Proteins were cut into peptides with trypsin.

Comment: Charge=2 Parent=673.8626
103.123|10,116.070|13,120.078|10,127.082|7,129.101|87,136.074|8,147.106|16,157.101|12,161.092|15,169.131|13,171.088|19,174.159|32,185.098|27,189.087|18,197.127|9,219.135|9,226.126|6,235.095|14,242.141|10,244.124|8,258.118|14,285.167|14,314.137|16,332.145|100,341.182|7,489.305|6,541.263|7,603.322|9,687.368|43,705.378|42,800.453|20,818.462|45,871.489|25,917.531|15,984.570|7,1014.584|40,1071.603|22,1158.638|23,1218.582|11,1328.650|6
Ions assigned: y5 at 489.31, y7 +TD at 705.38, y8 +I at 818.46, y9 +V at 917.53, y10 +P at 1014.58, y11 +G at 1071.60, y12 +S at 1158.64, b2 +ST at 189.09, y1-18 at 129.10, y7-18 at 687.37, y8-18 at 800.45, a2 at 161.09, int. SGPV at 341.18
First choice: STSGPVITDAASLK - 99%
Share of listed intensity explained: 47%
Bonds covered: 7 of 13
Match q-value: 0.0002
Order not shown by the fragments: S1-T2, T8-D9, A10-K14